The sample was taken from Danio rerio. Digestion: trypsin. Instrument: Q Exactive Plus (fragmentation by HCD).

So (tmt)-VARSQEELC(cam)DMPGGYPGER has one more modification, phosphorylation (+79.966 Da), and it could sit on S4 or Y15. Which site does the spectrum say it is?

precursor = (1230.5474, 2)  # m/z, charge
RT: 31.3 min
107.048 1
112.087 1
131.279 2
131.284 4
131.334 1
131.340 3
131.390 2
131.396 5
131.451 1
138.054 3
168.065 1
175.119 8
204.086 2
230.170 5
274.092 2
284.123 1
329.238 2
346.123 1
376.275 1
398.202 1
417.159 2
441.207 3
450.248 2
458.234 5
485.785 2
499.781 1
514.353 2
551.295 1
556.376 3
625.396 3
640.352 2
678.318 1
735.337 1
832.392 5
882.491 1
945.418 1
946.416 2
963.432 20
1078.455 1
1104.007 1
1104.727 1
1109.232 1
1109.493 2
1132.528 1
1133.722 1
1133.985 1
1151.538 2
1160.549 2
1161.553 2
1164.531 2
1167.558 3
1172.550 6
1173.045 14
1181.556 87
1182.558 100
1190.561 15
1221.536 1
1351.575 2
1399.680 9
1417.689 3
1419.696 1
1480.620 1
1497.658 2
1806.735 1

Fits S4, not Y15: y8 at 832.392, y9 at 963.432 and b10 at 1497.658. Modified at S4: (tmt)-VARS(ph)QEELC(cam)DMPGGYPGER.

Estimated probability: 0.99
Identified fragments: 175.119 -> y1 | 458.234 -> y4 | 678.318 -> y6 | 735.337 -> y7 | 832.392 -> y8 | 963.432 -> y9 | 1078.455 -> y10 | 1351.575 -> y12 | 1480.620 -> y13 | 329.238 -> b1 | 556.376 -> b3 | 1497.658 -> b10 | 441.207 -> y4-NH3 | 945.418 -> y9-H2O | 1806.735 -> y16-H3PO4 | 625.396 -> b4-H3PO4 | 882.491 -> b6-H3PO4 | 1399.680 -> b10-H3PO4 | 1181.556 -> parent-H3PO4(2+) | 1221.536 -> parent-H2O(2+) | 284.123 -> internal PGE | 112.087 -> immonium R-NH3 | 230.170 -> whole tag